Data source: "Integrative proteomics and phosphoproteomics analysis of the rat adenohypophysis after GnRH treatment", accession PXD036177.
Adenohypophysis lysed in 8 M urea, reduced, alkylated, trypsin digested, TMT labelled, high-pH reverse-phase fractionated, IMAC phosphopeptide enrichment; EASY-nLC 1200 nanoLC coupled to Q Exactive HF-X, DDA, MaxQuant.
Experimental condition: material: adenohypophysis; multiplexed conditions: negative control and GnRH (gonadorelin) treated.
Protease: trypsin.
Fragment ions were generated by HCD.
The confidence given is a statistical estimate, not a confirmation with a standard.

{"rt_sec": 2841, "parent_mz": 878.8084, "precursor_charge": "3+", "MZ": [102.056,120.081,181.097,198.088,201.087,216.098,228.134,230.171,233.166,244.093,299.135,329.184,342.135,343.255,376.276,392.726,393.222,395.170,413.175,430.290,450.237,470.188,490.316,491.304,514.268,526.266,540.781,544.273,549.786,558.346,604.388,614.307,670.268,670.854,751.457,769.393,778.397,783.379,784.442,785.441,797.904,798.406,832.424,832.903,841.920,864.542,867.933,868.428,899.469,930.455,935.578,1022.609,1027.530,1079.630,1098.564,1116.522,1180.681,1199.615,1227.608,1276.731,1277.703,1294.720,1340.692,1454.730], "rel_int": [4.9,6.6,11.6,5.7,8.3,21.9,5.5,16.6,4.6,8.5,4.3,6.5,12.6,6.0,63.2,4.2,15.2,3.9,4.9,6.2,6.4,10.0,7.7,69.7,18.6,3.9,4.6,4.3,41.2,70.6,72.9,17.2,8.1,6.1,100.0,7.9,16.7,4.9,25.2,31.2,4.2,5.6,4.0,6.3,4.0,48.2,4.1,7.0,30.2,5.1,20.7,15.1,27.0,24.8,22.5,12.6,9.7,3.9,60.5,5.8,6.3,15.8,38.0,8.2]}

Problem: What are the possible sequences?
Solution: [TMT6plex]-LSQPEDQAEINTGSALFIDK[TMT6plex]
Estimated probability: 99%
Close rivals: none close

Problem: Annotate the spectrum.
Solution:
y1	376.28
y2	491.30
y3	604.39
y4	751.46
y5	864.54
y6	935.58
y7	1022.61
y8	1079.63
y9	1180.68
y10	1294.72
b1	343.26
b2	430.29
b3	558.35
b5	784.44
b6	899.47
b7	1027.53
b8	1098.56
b9	1227.61
b10	1340.69
b11	1454.73
y10-NH3	1277.70
a9	1199.62
int(SQ-H2O)	198.09
int(AE)	201.09
int(SQ)	216.10
int(IN)	228.13
int(DQ)	244.09
int(INT)	329.18
int(QPED)	470.19
int(PEDQAE)	670.27
imm E	102.06
imm F	120.08
whole tag	230.17